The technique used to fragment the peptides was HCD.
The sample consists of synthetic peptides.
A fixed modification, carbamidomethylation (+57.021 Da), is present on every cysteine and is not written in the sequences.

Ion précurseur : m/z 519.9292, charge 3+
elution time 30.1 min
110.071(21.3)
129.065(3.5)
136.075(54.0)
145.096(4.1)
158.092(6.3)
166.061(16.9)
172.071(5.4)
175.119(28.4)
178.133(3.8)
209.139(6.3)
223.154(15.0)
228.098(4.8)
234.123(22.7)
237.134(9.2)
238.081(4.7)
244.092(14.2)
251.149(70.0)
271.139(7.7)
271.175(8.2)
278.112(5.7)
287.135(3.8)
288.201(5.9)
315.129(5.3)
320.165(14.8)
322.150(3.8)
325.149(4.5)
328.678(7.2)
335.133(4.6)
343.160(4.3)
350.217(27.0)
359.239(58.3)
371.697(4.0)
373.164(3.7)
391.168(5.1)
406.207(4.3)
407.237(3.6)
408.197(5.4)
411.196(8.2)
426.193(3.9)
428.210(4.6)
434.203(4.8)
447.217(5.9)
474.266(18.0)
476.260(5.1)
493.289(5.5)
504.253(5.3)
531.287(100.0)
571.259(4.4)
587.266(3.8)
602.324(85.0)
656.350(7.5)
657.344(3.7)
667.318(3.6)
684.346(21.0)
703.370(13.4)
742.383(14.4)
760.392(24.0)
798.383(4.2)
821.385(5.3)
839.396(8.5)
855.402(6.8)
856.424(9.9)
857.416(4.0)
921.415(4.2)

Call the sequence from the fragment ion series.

The precursor at m/z 519.9292, charge 3+, has a neutral mass of 1556.766 Da.

y-ion ladder, read starting at the C-terminus, from H2O plus a proton (19.018):
y1 175.119: +156.101 = R
y2 288.201: +113.082 = L/I
y3 359.239: +71.038 = A
y4 474.266: +115.027 = D
y5 531.287: +57.021 = G
y6 602.324: +71.037 = A
y7 703.370: +101.046 = T
y8 760.392: +57.022 = G
Delta (MH+ - last y): 797.38 = residues not identified by this step

Here is the b series, read from the N-terminus and starting from a proton (1.007):
b2 251.149: +250.142 = possibly H + L/I
b3 350.217: +99.068 = V
b4 407.237: +57.020 = G
b6 684.346: +277.109 = possibly N + Y
b7 798.383: +114.037 = N
b8 855.402: +57.019 = G

These singly charged ions give only part of the sequence: (250.142 Da)VG(277.109 Da)NGTAGDALR. Each L may be isoleucine.

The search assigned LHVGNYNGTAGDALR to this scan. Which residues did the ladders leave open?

- LH: calculated 250.143, observed 250.142
- NY: calculated 277.106, observed 277.109
Whole peptide: calculated 1556.770 Da, measured 1556.766.

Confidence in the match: 99%
Labelled peaks: [(110.071, "H immonium"), (129.065, "int AG"), (136.075, "Y immonium"), (158.092, "y1-NH3"), (172.071, "int GN"), (175.119, "y1"), (209.139, "int HV-CO"), (223.154, "a2"), (237.134, "int HV"), (244.092, "int AGD"), (251.149, "b2"), (271.139, "int VGN"), (271.175, "y2-NH3"), (278.112, "int NY"), (287.135, "int GTAG"), (288.201, "y2"), (315.129, "int AGDA"), (335.133, "int GNY"), (350.217, "b3"), (359.239, "y3"), (371.697, "y8-H2O^2+"), (407.237, "b4"), (408.197, "int HVGN"), (428.210, "b8^2+"), (434.203, "int VGNY"), (474.266, "y4"), (504.253, "b5-NH3"), (531.287, "y5"), (602.324, "y6"), (656.350, "a6"), (667.318, "b6-NH3"), (684.346, "b6"), (703.370, "y7"), (742.383, "y8-H2O"), (760.392, "y8"), (798.383, "b7"), (855.402, "b8"), (856.424, "y9-H2O"), (857.416, "y9-NH3")]